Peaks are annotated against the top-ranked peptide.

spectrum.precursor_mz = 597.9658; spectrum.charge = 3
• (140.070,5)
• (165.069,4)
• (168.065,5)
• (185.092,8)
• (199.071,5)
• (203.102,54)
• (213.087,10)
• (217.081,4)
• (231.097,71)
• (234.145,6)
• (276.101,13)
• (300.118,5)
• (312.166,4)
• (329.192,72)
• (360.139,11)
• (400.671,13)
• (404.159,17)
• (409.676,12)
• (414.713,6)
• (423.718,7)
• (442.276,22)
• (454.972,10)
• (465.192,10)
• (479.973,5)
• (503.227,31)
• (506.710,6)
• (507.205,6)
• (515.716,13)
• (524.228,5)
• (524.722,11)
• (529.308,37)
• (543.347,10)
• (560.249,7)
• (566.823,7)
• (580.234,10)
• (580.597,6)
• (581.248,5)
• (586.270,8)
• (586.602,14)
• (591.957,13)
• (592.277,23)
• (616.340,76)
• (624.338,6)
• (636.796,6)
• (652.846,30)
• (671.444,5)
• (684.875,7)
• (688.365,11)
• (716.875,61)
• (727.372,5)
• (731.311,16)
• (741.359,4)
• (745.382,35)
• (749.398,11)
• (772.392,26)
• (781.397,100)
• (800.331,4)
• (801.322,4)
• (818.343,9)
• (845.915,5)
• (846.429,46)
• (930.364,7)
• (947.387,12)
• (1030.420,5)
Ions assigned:
a2: 203.102
b2-H2O: 213.087
b2: 231.097
y2: 234.145
b3: 360.139
y5: 543.347
y10^2: 566.823
precursor-H2O^3: 591.957
y11^2: 624.338
y12^2: 652.846
y6: 671.444
y14-CH4SO^2: 684.875
y13^2: 688.365
y14^2: 716.875
y15-CH4SO^2: 749.398
y15-H2O^2: 772.392
y15^2: 781.397
y16^2: 845.915
Interpretation: TEEGAGDM[+15.9949]SQVKPVLSK (confidence 99%)
Formula: C74H126N20O29S
Precursor mass error: +2.0 ppm
Share of listed intensity explained: 41%
Source protein: C-Jun-amino-terminal kinase-interacting protein 3 (MAPK8IP3, Q9UPT6)
Location: 1304-1320
Organism: Homo sapiens
Residues the ladder does not order: M8-V11, P13-L15, S16-K17

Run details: Sample species: Homo sapiens. Peptides were fragmented with HCD.